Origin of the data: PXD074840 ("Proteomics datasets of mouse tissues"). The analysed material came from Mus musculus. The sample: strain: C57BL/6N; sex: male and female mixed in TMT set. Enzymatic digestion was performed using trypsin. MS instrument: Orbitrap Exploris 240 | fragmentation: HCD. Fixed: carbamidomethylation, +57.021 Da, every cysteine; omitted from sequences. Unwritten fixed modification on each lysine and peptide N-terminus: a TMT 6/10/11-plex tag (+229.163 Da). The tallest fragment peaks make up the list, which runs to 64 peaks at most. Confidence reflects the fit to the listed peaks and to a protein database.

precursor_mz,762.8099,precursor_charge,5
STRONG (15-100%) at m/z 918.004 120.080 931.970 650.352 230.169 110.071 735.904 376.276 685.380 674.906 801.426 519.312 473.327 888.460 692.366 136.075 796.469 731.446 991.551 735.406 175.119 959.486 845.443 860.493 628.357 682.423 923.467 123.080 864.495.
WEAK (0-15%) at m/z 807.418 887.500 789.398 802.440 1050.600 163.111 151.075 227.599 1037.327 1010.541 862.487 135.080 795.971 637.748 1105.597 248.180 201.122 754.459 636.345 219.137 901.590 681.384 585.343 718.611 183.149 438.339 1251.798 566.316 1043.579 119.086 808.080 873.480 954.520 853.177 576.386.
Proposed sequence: AFAMIIDKLEEDISSSMTNSTAASRPPVTLR (99%)
Mods: only the fixed ones; Formula: C159[13C]8H279N41[15N]2O53S2; Precursor error: +0.6 ppm; Precursor neutral mass: 3809.013 Da; Stretches of unproven order: A1-A3, I5-D7, S20-R25, P26-L30
Identified fragments: 120.080 imm(F); 175.119 y1; 201.122 internal IS; 230.169 tag ion; 519.312 b3; 628.357 y12²⁺; 650.352 b4; 674.906 b8²⁺; 682.423 y6; 685.380 y13²⁺; 731.446 b9²⁺; 735.904 y14²⁺; 795.971 b10²⁺; 796.469 b10²⁺ isotope; 801.426 y15²⁺; 860.493 b11²⁺; 888.460 y17²⁺; 918.004 b12²⁺; 923.467 y18-NH3²⁺; 931.970 y18²⁺; 991.551 b7; 1050.600 y10-NH3